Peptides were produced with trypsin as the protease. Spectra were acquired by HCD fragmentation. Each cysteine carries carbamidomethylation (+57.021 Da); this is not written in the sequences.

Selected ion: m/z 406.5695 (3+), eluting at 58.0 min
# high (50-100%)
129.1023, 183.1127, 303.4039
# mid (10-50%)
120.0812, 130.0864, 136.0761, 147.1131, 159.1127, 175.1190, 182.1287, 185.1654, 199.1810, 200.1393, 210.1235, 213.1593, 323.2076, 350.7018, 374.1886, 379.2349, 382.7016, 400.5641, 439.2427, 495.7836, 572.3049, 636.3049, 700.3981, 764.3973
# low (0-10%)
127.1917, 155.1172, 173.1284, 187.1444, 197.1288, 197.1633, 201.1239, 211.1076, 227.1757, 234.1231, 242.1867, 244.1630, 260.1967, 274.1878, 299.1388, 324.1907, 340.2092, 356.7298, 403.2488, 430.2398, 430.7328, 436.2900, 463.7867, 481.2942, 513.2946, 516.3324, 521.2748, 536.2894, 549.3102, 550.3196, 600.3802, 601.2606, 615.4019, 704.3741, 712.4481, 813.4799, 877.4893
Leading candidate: QVILKDM[+15.9949]NLK
Confidence: 99%
Modified residues: oxidation on M7 | Molecular formula: C53H96N14O16S | Calculated mass: 1216.6849 Da | Precursor mass error: +1.4 ppm | Explained intensity: 56% | Backbone bonds with an ion: 7 of 9 | Precursor neutral mass: 1216.687 Da | Peptide ends: one end was not made by the enzyme
What each peak is: 129.1023 y1-H2O | 130.0864 y1-NH3 | 147.1131 y1 | 200.1393 a2 | 210.1235 b2-H2O | 211.1076 b2-NH3 | 242.1867 y2-H2O | 260.1967 y2 | 323.2076 b3-H2O | 324.1907 b3-NH3 | 340.2092 b6-H2O^2 | 350.7018 y6-CH4SO^2 | 374.1886 y6-NH3^2 | 382.7016 y6^2 | 400.5641 precursor-H2O^3 | 430.2398 y7-H2O^2 | 430.7328 y7-NH3^2 | 436.2900 b4-H2O | 439.2427 y7^2 | 463.7867 y8-CH4SO^2 | 495.7836 y8^2 | 521.2748 y4 | 536.2894 b9^2 | 572.3049 y5-CH4SO | 636.3049 y5 | 700.3981 y6-CH4SO | 764.3973 y6 | 813.4799 y7-CH4SO | 877.4893 y7